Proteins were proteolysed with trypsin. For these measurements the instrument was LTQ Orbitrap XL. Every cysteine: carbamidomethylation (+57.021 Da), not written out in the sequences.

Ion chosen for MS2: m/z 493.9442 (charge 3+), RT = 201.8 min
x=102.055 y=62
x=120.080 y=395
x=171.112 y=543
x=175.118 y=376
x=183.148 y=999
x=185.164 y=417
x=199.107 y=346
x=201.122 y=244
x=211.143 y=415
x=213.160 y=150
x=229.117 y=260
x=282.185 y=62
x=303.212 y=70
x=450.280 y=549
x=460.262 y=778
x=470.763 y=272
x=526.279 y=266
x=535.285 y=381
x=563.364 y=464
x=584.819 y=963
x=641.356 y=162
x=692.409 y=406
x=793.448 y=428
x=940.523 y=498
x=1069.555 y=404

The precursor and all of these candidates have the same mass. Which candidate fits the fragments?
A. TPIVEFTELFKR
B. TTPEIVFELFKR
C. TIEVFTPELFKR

A, i.e. TPIVEFTELFKR. How many b and y ions match? 14 for A, 7 for B and 6 for C.

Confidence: secure, 99%
Annotation: 175.118 is y1 | 303.212 is y2 | 450.280 is y3 | 563.364 is y4 | 282.185 is y4^2+ | 692.409 is y5 | 793.448 is y6 | 940.523 is y7 | 470.763 is y7^2+ | 1069.555 is y8 | 535.285 is y8^2+ | 584.819 is y9^2+ | 641.356 is y10^2+ | 460.262 is y11^3+ | 199.107 is b2 | 526.279 is y8-18^2+ | 171.112 is a2 | 183.148 is internal PI-28 | 185.164 is internal IV-28 | 201.122 is internal VE-28 | 211.143 is internal PI | 213.160 is internal IV | 229.117 is internal VE | 102.055 is immonium E | 120.080 is immonium F